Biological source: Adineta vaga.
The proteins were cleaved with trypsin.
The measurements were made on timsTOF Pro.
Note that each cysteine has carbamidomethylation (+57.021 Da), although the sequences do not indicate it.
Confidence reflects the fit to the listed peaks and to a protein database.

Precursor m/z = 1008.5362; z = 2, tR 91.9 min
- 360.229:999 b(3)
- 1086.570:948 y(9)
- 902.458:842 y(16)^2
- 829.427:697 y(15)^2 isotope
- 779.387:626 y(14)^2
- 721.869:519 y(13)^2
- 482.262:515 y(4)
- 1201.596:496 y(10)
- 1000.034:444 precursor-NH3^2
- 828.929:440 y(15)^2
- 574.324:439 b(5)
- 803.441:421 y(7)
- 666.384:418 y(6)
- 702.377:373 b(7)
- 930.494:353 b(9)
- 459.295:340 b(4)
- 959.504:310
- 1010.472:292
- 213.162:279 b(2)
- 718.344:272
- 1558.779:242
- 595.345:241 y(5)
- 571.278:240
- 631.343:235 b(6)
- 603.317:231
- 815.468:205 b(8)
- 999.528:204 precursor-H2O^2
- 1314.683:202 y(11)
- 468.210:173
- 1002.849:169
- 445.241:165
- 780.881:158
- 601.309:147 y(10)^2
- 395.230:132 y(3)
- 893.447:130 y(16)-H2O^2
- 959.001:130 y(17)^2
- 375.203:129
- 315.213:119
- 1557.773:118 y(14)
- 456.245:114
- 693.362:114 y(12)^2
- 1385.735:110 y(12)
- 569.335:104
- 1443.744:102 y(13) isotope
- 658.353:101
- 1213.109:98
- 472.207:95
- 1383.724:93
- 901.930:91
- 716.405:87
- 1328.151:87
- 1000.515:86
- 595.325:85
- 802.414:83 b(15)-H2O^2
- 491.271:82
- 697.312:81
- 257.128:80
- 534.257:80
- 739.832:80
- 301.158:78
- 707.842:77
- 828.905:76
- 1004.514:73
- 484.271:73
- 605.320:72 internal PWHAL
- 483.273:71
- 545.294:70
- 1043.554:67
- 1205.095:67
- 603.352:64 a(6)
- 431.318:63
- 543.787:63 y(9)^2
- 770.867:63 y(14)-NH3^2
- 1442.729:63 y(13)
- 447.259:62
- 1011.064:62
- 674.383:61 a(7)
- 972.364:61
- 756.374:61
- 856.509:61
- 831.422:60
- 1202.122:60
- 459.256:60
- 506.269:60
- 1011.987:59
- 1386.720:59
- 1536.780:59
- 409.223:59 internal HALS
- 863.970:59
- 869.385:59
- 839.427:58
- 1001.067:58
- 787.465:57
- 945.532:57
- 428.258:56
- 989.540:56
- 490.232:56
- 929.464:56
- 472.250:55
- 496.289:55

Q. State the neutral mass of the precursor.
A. 2015.058 Da; that is (m/z − 1.00728) times 2.

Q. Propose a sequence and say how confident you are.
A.
1. VLFVN[Deamidated]GAIDPWHALSFTK - confident

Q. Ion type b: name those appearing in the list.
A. b2, b3, b4, b5, b6, b7, b8 and b9.

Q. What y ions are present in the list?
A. y3, y4, y5, y6, y7, y9, y10, y11, y12, y13, y14, y15, y16 and y17.